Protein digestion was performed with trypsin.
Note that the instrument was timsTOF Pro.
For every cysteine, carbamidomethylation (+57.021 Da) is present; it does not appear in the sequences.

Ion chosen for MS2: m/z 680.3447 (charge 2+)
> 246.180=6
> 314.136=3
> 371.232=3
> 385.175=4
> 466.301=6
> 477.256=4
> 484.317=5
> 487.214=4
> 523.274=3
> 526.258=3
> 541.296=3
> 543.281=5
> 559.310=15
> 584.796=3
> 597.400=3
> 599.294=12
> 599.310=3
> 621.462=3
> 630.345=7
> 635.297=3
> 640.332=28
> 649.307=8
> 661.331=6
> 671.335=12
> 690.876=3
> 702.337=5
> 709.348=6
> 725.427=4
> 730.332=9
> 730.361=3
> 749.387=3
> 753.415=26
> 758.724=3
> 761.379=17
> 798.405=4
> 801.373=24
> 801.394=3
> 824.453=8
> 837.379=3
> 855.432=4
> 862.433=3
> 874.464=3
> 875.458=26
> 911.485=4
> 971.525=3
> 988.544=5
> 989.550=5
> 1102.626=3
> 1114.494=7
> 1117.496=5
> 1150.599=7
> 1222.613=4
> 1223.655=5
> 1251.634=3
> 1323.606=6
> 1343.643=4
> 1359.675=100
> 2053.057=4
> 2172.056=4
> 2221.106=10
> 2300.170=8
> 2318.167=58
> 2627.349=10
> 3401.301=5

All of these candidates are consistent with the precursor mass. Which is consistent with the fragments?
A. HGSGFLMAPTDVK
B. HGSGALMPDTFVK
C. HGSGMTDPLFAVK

Answer: A (HGSGFLMAPTDVK).

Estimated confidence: 99%
What each peak is: y2 246.180 | int(PTD) 314.136 | y5-H2O 541.296 | y5 559.310 | b6 599.294 | y6 630.345 | p-H2O(2+) 671.335 | a7 702.337 | b7 730.332 | y7 761.379 | b8 801.373 | y8 874.464 | b11 1114.494 | y12 1222.613 | p 1359.675